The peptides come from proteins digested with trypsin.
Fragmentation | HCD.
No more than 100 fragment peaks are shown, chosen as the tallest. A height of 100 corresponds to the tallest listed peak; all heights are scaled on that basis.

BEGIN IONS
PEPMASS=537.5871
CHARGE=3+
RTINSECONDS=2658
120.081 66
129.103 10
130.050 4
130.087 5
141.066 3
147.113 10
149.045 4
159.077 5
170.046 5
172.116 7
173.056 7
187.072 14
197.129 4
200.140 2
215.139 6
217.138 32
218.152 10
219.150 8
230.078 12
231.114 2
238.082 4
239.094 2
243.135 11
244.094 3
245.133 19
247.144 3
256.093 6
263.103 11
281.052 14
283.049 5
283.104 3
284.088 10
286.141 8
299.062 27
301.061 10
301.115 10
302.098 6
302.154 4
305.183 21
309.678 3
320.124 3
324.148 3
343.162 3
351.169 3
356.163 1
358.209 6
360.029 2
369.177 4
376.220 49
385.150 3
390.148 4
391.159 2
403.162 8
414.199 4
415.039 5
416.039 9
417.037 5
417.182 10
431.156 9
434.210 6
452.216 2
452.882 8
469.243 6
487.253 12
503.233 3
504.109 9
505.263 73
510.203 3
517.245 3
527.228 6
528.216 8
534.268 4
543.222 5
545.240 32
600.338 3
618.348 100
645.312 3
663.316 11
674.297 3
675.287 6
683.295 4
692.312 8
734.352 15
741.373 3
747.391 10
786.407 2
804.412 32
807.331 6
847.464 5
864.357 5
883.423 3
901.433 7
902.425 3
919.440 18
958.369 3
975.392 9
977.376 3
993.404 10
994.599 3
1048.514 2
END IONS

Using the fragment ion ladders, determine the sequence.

Precursor (3+) at m/z 537.5871: neutral mass 1609.739 Da.

From the C-terminus, the y series, with water plus one proton (19.018) as its origin:
y1 147.113: +128.095 = K
y2 218.152: +71.039 = A
y3 305.183: +87.031 = S
y4 376.220: +71.037 = A
y5 505.263: +129.043 = E
y6 618.348: +113.085 = L/I
y7 747.391: +129.043 = E
y8 804.412: +57.021 = G
y9 919.440: +115.028 = a gap consistent with D
Mass difference, last y ion to MH+: 691.31 = a gap that this step does not resolve

b series | from N-terminus | start H+ (1.007):
b2 245.133: +244.126 = a gap consistent with F + P, or L/I + M
b3 302.154: +57.021 = G
b4 417.182: +115.028 = D
b5 545.240: +128.058 = Q
b6 692.312: +147.072 = F
b7 807.331: +115.019 = a gap consistent with D
b8 864.357: +57.026 = G
b9 993.404: +129.047 = E

Together the steps give [244.126]GDQF[115.019]GELEASAK, with each open stretch written as its mass. Read L as L or I.

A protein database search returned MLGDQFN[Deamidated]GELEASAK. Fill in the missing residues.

- ML: calculated 244.125, observed 244.126
- N[Deamidated]: calculated 115.027, observed 115.019
The peptide's calculated mass is 1609.729 Da.

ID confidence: near certain, 99%
Fragment matches:
y6: 618.348
y5: 505.263
imm(F): 120.081
y4: 376.220
a2: 217.138
b5: 545.240
y8: 804.412
y3: 305.183
b2: 245.133
y9: 919.440
int GE: 187.072
y5-H2O: 487.253
int EL: 243.135
int FN[Deamidated]: 263.103
y7: 747.391
b4: 417.182
y1: 147.113
int N[Deamidated]GE-H2O: 284.088
b9: 993.404
y1-H2O: 129.103
y2: 218.152
int GDQ: 301.115
b9-H2O: 975.392
b5-NH3: 528.216
int LGD: 286.141
b6: 692.312
int GD: 173.056
y9-H2O: 901.433
int EL-CO: 215.139
b7: 807.331
y4-H2O: 358.209
b6-NH3: 675.287
int N[Deamidated]GE: 302.098
b5-H2O: 527.228
y1-NH3: 130.087
b8: 864.357
int AS: 159.077
b3: 302.154
int LGDQ: 414.199
int DQ: 244.094
y6++: 309.678
int AS-H2O: 141.066
b6-H2O: 674.297
y6-H2O: 600.338
int FN[Deamidated]G: 320.124
a5: 517.245
y8-H2O: 786.407
int DQF: 391.159
y2-H2O: 200.140